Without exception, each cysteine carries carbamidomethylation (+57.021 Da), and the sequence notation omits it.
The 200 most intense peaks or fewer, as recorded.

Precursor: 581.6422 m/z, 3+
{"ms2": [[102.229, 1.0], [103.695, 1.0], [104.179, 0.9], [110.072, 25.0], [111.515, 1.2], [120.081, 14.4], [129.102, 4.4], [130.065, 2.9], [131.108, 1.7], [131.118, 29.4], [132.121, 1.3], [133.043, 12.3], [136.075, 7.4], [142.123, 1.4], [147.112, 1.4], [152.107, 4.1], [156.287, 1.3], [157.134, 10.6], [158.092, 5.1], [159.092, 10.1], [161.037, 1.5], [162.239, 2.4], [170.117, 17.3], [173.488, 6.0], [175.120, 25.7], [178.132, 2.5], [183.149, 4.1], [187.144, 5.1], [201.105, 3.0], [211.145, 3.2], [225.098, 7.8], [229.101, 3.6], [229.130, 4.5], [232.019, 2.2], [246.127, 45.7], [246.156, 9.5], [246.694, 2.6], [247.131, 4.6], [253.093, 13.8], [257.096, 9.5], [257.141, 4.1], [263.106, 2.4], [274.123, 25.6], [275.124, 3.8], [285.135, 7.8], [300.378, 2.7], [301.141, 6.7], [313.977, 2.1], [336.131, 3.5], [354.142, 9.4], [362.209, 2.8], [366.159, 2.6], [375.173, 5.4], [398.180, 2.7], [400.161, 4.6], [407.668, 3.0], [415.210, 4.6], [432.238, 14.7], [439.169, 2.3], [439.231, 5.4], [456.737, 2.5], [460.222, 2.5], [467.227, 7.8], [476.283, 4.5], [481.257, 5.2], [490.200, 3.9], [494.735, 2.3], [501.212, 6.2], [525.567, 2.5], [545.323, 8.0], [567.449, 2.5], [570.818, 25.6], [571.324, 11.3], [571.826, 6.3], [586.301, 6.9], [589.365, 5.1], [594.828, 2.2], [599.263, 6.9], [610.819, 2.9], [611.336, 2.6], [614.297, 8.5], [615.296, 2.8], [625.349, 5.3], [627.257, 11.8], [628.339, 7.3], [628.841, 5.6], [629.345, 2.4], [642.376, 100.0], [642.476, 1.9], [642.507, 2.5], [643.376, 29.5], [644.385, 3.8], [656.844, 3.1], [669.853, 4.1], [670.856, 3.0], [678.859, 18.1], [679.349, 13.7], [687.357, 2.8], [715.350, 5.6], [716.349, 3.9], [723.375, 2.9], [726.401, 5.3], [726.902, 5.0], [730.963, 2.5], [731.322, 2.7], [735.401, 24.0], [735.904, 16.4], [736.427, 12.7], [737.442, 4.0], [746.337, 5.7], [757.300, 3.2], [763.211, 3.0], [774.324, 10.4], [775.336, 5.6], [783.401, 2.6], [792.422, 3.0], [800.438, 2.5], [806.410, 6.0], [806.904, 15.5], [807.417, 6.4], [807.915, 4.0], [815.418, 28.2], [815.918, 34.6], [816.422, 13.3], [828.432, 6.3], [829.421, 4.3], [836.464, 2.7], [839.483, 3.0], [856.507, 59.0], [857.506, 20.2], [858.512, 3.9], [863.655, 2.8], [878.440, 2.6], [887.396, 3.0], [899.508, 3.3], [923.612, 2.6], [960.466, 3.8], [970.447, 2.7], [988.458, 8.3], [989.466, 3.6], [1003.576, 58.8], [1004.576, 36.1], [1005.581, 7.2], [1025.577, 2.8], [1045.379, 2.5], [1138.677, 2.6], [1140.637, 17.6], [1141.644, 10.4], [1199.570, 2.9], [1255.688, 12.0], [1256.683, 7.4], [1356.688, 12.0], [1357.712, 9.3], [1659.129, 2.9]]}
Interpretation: ICLTDHFK[hydroxyisobutyryl]PLWAR (confidence 0.90)
Elemental formula: C81H123N21O20S
Calculated monoisotopic mass: 1741.8974 Da
Mass error: +4.2 ppm
Explained intensity: 68%
Bond coverage: 12 of 12
Protein: Ubiquitin-fold modifier-conjugating enzyme 1 (Ufc1, Q9CR09)
Measured neutral mass: 1741.905 Da
Assignments: 110.072 [H immonium]; 120.081 [F immonium]; 133.043 [C(cam) immonium]; 158.092 [y1-17]; 159.092 [W immonium]; 175.120 [y1]; 183.149 [int. PL-28]; 211.145 [int. PL]; 225.098 [int. DH-28]; 229.130 [y2-17]; 246.127 [a2]; 246.156 [y2]; 247.131 [a2 M+1]; 253.093 [int. DH]; 257.141 [int. HF-28]; 274.123 [b2]; 275.124 [b2 M+1]; 285.135 [int. HF]; 336.131 [int. TDH-18]; 354.142 [int. TDH]; 362.209 [int. FK[hydroxyisobutyryl]]; 375.173 [int. CLT]; 400.161 [int. DHF]; 415.210 [y3-17]; 432.238 [y3]; 467.227 [int. LTDH]; 490.200 [int. CLTD]; 501.212 [int. TDHF]; 545.323 [y4]; 570.818 [y8^2]; 571.324 [y8^2 M+1]; 571.826 [y8^2 M+2]; 614.297 [int. DHFK[hydroxyisobutyryl]]; 615.296 [int. DHFK[hydroxyisobutyryl] M+1]; 625.349 [y5-17]; 628.339 [y9^2]; 628.841 [y9^2 M+1]; 629.345 [y9^2 M+2]; 642.376 [y5]; 643.376 [y5 M+1]; 644.385 [y5 M+2]; 669.853 [y10-18^2]; 678.859 [y10^2]; 726.401 [y11-18^2]; 726.902 [y11-18^2 M+1]; 735.401 [y11^2]; 735.904 [y11^2 M+1]; 806.410 [y12-18^2]; 806.904 [y12-17^2]; 815.418 [y12^2]; 815.918 [y12^2 M+1]; 816.422 [y12^2 M+2]; 839.483 [y6-17]; 856.507 [y6]; 857.506 [y6 M+1]; 858.512 [y6 M+2]; 1003.576 [y7]; 1004.576 [y7 M+1]; 1005.581 [y7 M+2]; 1140.637 [y8]; 1141.644 [y8 M+1]

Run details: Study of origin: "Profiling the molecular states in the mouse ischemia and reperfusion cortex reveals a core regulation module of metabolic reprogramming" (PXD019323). Derived from Mus musculus. Brain tissue lysed in 8 M urea, reduced, alkylated, trypsin digested; lactylpeptides enriched with pan anti-lactyllysine antibody beads; nanoLC (EASY-nLC 1000, 15 cm C18) on Q Exactive Plus, DDA top 12. The digestion used trypsin. Data were collected with HCD fragmentation on Q Exactive Plus.